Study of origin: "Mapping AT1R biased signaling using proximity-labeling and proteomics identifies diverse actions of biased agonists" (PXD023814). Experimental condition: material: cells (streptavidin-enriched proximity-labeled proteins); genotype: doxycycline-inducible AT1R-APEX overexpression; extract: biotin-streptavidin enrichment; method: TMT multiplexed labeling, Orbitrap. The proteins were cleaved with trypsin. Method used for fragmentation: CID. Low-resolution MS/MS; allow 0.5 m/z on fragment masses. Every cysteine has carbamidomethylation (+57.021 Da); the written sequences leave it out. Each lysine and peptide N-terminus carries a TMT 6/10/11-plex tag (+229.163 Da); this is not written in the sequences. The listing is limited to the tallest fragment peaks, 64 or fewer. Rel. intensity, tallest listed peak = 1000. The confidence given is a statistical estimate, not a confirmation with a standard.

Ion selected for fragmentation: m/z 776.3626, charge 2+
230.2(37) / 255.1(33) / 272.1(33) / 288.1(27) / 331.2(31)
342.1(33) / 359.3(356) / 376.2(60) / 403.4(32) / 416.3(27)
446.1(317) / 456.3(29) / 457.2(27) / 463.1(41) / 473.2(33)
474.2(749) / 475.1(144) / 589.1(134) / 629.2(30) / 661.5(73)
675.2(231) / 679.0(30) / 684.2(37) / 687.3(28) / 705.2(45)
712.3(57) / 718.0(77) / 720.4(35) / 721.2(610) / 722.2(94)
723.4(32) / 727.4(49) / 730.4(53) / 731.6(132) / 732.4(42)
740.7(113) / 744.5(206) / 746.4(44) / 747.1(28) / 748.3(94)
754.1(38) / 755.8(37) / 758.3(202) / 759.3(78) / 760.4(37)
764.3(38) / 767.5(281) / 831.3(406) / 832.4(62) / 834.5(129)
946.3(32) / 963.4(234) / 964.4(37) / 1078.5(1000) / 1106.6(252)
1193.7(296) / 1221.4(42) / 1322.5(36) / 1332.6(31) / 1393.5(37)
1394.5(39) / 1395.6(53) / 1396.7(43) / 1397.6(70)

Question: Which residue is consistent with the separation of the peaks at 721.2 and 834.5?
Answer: Peak-to-peak difference 113.3; matches leucine or isoleucine (L/I), residue mass 113.1.

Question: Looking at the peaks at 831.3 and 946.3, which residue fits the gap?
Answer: The interval measures 115.0 and matches aspartate (D), residue mass 115.0.

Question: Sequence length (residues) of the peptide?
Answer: Residues: 11.

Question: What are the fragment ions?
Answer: 331.2 b1, 342.1 y3-NH3, 359.3 y3, 416.3 y7^2, 446.1 b2, 456.3 y4-H2O, 474.2 y4, 475.1 y4+i, 589.1 y5, 675.2 b9^2, 721.2 b4, 722.2 b4+i, 767.5 precursor-H2O^2, 831.3 y7, 832.4 y7+i, 834.5 b5, 946.3 y8, 963.4 b6, 964.4 b6+i, 1078.5 b7, 1106.6 y9, 1193.7 b8, 1221.4 y10, 1332.6 b9-NH3

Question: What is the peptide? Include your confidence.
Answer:
  TDCDIEDDRLA | 0.99

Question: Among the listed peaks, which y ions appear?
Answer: y3, y4, y5, y7, y8, y9 and y10.

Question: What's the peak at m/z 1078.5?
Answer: That's b7 at m/z 1078.5, in other words the first 7 residues (TDCDIED), charge 1+.

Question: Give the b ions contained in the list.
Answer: b1, b2, b4, b5, b6, b7, b8 and b9.